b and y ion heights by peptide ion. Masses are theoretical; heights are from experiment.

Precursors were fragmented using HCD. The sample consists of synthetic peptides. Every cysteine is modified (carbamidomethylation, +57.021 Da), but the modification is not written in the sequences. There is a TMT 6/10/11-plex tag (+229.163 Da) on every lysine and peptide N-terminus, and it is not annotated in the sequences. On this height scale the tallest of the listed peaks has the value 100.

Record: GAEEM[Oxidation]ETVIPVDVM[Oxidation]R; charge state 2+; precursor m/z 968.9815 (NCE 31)
175.1190 / 41 (y1)
287.1917 / 16 (b1)
322.1544 / 3 (y2)
358.2288 / 33 (b2)
421.2228 / 100 (y3)
487.2714 / 47 (b3)
536.2497 / 7 (y4)
616.3140 / 41 (b4)
635.3181 / 1 (y5)
732.3709 / 56 (y6)
763.3494 / 7 (b5)
845.4550 / 14 (y7)
892.3920 / 16 (b6)
944.5234 / 9 (y8)
993.4396 / 14 (b7)
1045.5710 / 8 (y9)
1092.5081 / 27 (b8)
1174.6136 / 2 (y10)
1205.5922 / 49 (b9)
1321.6490 / 2 (y11)
1401.7133 / 2 (b11)
1516.7402 / 9 (b12)

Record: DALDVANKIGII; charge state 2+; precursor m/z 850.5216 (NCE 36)
345.1971 / 47 (b1)
416.2343 / 31 (b2)
529.3184 / 25 (b3)
643.3795 / 80 (b8++)
644.3453 / 100 (b4)
678.4266 / 2 (y11++)
699.9215 / 58 (b9++)
728.4322 / 69 (b10++)
743.4137 / 26 (b5)
772.5494 / 11 (y5)
784.9742 / 43 (b11++)
814.4508 / 17 (b6)
886.5923 / 12 (y6)
928.4937 / 11 (b7)
957.6295 / 17 (y7)
1056.6979 / 20 (y8)
1171.7247 / 6 (y9)
1284.8088 / 2 (y10)
1355.8459 / 4 (y11)

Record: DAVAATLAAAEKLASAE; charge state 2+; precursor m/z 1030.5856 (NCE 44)
345.1971 / 87 (b1)
416.2343 / 100 (b2)
515.3027 / 74 (b3)
586.3398 / 59 (b4)
657.3769 / 36 (b5)
758.4246 / 28 (b6)
785.9639 / 8 (b12++)
842.5059 / 4 (b13++)
847.5087 / 6 (y6)
871.5087 / 12 (b7)
942.5458 / 17 (b8)
976.5513 / 3 (y7)
1013.5829 / 8 (b9)
1047.5884 / 4 (y8)
1084.6200 / 5 (b10)
1118.6255 / 3 (y9)
1189.6626 / 4 (y10)
1213.6626 / 2 (b11)

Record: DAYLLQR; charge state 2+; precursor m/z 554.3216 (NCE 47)
175.1190 / 64 (y1)
303.1775 / 11 (y2)
345.1971 / 39 (b1)
416.2343 / 59 (b2)
529.3456 / 6 (y4)
579.2976 / 100 (b3)
692.3817 / 38 (b4)
763.4461 / 26 (y6)
805.4657 / 4 (b5)

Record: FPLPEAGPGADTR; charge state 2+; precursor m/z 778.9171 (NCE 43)
175.1190 / 15 (y1)
276.1666 / 100 (y2)
377.2386 / 41 (b1)
391.1936 / 2 (y3)
474.2914 / 11 (b2)
587.3754 / 12 (b3)
616.3049 / 4 (y6)
673.3264 / 4 (y7)
744.3635 / 11 (y8)
813.4708 / 3 (b5)
873.4061 / 2 (y9)
884.5079 / 1 (b6)
941.5294 / 2 (b7)
970.4589 / 8 (y10)
1083.5430 / 1 (y11)
1180.5957 / 10 (y12)

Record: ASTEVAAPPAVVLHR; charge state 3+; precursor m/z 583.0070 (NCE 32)
175.1190 / 4 (y1)
301.2073 / 1 (b1)
312.1779 / 2 (y2)
396.2480 / 21 (y7++)
425.2619 / 3 (y3)
444.7743 / 100 (y8++)
480.2929 / 2 (y9++)
489.2870 / 3 (b3)
524.3303 / 5 (y4)
618.3297 / 36 (b4)
623.3987 / 5 (y5)
694.4359 / 7 (y6)
717.3980 / 31 (b5)
788.4351 / 39 (b6)
791.4886 / 43 (y7)
859.4723 / 50 (b7)
888.5414 / 46 (y8)
959.5785 / 5 (y9)
1030.6156 / 3 (y10)

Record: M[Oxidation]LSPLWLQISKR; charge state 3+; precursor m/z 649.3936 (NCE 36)
175.1190 / 43 (y1)
377.2056 / 14 (b1)
577.3217 / 14 (b3)
580.3611 / 14 (y7++)
619.4089 / 14 (y3)
685.4295 / 100 (y9++)
728.9455 / 57 (y10++)
732.4929 / 14 (y4)
785.4875 / 57 (y11++)
787.4586 / 43 (b5)
860.5515 / 29 (y5)
973.6356 / 29 (y6)
1369.8517 / 14 (y9)

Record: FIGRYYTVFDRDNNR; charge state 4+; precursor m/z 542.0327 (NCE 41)
175.1190 / 59 (y1)
289.1619 / 14 (y2)
337.6701 / 100 (y5++)
352.2263 / 40 (b4++)
377.2386 / 54 (b1)
395.1835 / 8 (y6++)
403.2048 / 78 (y3)
433.7579 / 13 (b5++)
468.7177 / 16 (y7++)
490.3227 / 32 (b2)
515.2896 / 26 (b6++)
518.2318 / 60 (y4)
547.3442 / 24 (b3)
549.9664 / 4 (b11+++)
559.2693 / 4 (y13+++)
565.8134 / 64 (b7++)
568.7758 / 55 (y9++)
588.3087 / 19 (b12+++)
596.9641 / 12 (y14+++)
615.3477 / 34 (b8++)
650.3074 / 36 (y10++)
664.3373 / 18 (b14+++)
688.8818 / 12 (b9++)
731.8391 / 27 (y11++)
746.3953 / 35 (b10++)